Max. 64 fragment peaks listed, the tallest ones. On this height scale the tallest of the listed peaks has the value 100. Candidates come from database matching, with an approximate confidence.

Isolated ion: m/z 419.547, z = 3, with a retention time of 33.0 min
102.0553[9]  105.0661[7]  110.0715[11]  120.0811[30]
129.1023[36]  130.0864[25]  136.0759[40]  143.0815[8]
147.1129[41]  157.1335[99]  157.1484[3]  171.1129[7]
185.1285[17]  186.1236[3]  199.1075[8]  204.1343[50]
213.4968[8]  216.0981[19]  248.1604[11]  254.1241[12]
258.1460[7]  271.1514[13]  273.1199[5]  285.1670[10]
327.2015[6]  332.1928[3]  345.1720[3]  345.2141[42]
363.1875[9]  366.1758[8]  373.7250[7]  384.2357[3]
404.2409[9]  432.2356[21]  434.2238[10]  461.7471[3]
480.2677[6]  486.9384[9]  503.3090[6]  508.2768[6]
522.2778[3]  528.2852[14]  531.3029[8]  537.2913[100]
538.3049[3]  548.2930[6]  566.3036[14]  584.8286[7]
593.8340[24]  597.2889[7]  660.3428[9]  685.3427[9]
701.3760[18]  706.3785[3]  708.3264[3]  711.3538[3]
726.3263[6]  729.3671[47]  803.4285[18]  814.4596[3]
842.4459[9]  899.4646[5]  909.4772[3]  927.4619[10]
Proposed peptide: RQFVEYASEK
Match confidence: 0.99
PTMs: none
Matched intensity: 30%
Cleavages seen: 7 of 9
Protein: Mitofusin-2 (Mfn2, Q80U63)
Position in protein: 663-672
Species: Mus musculus
Measured neutral mass: 1255.619 Da
Order not fixed by the main ion series: R1-Q2, S8-E9
Identified fragments:
E immonium 102.06
F immonium 120.08
y1-18 129.10
y1-17 130.09
Y immonium 136.08
y1 147.11
y2-18 258.15
b2 285.17
y3 363.19
a3 404.24
b3 432.24
y4 434.22
a4 503.31
b4 531.30
y5 597.29
b5 660.34
y6-18 708.33
y6 726.33

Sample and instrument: The sample material stems from Mus musculus. Conditions of this sample: strain: C57BL/10J; extract: SDS lysate, MED FASP LysC and trypsin digest. Proteins were digested with trypsin. Instrument: Q Exactive HF (fragmentation by HCD).